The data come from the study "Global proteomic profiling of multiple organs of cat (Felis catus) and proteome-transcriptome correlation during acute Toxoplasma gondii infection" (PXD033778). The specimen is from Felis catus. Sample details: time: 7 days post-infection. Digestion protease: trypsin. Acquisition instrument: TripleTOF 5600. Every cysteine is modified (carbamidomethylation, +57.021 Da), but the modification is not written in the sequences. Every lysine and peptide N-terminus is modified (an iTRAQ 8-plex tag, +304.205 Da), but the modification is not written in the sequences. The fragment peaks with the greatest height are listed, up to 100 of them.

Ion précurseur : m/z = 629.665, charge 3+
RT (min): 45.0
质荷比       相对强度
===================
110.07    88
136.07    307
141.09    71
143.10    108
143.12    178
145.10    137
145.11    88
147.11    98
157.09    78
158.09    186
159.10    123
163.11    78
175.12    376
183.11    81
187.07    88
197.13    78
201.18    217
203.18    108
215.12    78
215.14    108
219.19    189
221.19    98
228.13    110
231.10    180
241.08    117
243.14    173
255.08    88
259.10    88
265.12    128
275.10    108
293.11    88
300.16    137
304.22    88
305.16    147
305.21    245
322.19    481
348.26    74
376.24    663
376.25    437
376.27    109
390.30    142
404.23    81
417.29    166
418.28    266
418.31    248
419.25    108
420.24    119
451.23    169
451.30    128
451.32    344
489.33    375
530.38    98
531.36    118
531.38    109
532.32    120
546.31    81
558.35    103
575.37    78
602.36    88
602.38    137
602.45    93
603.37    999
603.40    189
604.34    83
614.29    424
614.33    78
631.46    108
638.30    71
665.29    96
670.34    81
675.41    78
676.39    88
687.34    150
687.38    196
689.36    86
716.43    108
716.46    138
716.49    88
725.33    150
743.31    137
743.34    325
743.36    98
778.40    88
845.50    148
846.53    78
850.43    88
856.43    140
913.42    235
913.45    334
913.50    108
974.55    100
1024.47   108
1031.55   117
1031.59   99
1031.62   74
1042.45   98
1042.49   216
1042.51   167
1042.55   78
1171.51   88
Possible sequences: {"ALNLEEGIEYEFR": "99%"}
Monoisotopic mass: 1885.9728 Da
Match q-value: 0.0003
Source protein: Titin (TTN, A0ABI8A553)
Protein positions: 25627-25639
Observed mass: 1885.973 Da
Interpreted peaks: 175.12 (y1) | 322.19 (y2) | 451.23 (y3) | 614.29 (y4) | 743.34 (y5) | 856.43 (y6) | 913.45 (y7) | 1042.49 (y8) | 1171.51 (y9) | 376.25 (b1) | 489.33 (b2) | 603.37 (b3) | 716.46 (b4) | 845.50 (b5) | 974.55 (b6) | 1031.55 (b7) | 158.09 (y1-NH3) | 305.16 (y2-NH3) | 725.33 (y5-H2O) | 1024.47 (y8-H2O) | 348.26 (a1) | 575.37 (a3) | 300.16 (EGI internal) | 136.07 (immonium Y)